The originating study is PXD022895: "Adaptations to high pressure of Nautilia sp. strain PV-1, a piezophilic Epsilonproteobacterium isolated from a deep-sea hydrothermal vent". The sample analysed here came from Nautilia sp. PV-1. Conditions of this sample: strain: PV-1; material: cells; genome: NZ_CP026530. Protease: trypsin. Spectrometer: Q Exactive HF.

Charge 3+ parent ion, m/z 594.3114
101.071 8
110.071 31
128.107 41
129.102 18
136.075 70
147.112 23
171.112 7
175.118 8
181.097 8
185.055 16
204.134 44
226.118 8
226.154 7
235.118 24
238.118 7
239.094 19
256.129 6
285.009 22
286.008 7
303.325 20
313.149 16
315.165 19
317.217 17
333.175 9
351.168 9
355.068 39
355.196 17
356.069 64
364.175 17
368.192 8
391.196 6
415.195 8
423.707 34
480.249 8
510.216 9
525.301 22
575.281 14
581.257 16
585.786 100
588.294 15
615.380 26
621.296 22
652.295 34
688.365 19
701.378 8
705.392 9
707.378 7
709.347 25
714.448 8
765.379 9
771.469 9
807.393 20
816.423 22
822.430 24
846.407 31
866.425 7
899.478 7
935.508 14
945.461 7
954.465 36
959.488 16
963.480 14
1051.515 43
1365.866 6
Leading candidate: KPHEEPQILNYVEGK
Assignment confidence: 99%
Competing matches: nothing close
Precursor error: -1.8 ppm | Intensity explained: 34% | Neutral mass: 1779.912 Da | Residues the ladder does not order: K1-P2, H3-E5, P6-Q7, N10-V12
Matched peaks: y1 147.112, y2 204.134, y3 333.175, y6 709.347, y7 822.430, y8 935.508, b2 226.154, b5 621.296, b7 846.407, b7++ 423.707, b8 959.488, b8++ 480.249, y1-H2O 129.102, y3-H2O 315.165, b4-NH3++ 238.118, b6-NH3++ 351.168, b7-NH3++ 415.195, int LNY 391.196, imm(Q) 101.071, imm(H) 110.071, imm(Y) 136.075
Further peaks fit a co-eluting peptide: IPSAVGYQPTLATEM[+15.9949]GK/3 at m/z 593.64, with b6 525.301, y5 581.257, y6 652.295, b7 688.365, y7 765.379, b8 816.423, y8 866.425, y9 963.480